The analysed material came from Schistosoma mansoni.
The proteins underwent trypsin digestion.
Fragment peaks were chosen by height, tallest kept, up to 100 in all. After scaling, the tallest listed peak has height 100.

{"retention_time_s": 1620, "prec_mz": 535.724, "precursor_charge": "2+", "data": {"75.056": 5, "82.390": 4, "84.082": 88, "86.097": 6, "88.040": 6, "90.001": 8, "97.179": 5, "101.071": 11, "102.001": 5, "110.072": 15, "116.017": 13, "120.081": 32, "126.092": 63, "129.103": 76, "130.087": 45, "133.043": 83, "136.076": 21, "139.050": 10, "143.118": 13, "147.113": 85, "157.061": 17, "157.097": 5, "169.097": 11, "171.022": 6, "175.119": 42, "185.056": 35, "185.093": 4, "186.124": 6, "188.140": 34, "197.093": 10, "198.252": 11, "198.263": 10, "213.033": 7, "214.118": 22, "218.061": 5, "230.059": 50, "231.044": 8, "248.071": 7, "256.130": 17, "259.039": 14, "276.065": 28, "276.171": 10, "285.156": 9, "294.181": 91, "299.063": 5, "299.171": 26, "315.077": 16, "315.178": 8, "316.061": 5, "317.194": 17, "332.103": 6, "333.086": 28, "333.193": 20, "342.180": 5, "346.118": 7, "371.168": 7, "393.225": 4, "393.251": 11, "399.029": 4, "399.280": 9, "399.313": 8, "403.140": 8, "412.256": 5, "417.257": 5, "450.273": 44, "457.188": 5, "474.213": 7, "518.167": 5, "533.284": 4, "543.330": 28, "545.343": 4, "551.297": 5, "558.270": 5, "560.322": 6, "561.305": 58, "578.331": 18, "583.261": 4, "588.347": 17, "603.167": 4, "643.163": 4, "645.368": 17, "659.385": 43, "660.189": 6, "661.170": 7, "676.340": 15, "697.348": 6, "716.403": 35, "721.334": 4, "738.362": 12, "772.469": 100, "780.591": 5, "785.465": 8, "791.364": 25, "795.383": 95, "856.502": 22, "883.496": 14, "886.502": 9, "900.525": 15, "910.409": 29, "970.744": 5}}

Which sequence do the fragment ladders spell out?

At charge 2+, a precursor m/z of 535.724 gives a neutral mass of 1069.433 Da.

y series, reading in from the C-terminus, initial value water plus a proton (19.018):
y1 147.113: +128.095 = K
y2 294.181: +147.068 = F
y3 393.251: +99.070 = V
y4 450.273: +57.022 = G
y5 578.331: +128.058 = Q
y6 738.362: +160.031 = C(+57.02)
y7 795.383: +57.021 = G
y8 910.409: +115.026 = D
Subtract the last y ion from the whole peptide (MH+): 160.03 = C(+57.02)

b ladder, starting at 1.007 for a proton, read from the N-terminus:
b2 276.065: +275.058 = a mass that would fit C(+57.02) + D
b3 333.086: +57.021 = G

Matched peptide: C[Carbamidomethyl]DGC[Carbamidomethyl]QGVFK. Calculated mass: 1069.432 Da.

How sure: very high
Marked peaks: K-NH3 immonium = 84.082, D immonium = 88.040, Q immonium = 101.071, F immonium = 120.081, y1-H2O = 129.103, y1-NH3 = 130.087, a1 = 133.043, y1 = 147.113, a2 = 248.071, b2 = 276.065, y2-H2O = 276.171, int QGV = 285.156, y2 = 294.181, b3-H2O = 315.077, b3 = 333.086, int GC[Carbamidomethyl]Q = 346.118, y3 = 393.251, int GC[Carbamidomethyl]QG = 403.140, y4 = 450.273, y5-NH3 = 561.305, y5 = 578.331, b5-H2O = 603.167, b6-H2O = 660.189, b6-NH3 = 661.170, y6-NH3 = 721.334, y6 = 738.362, y7 = 795.383, y8 = 910.409
Probable co-eluting peptide: GVHGLSYVDDGSGGKR (3+, m/z 535.27): b2 = 157.097, y1 = 175.119, y4 = 417.257, b6 = 551.297, y7 = 676.340, y8 = 791.364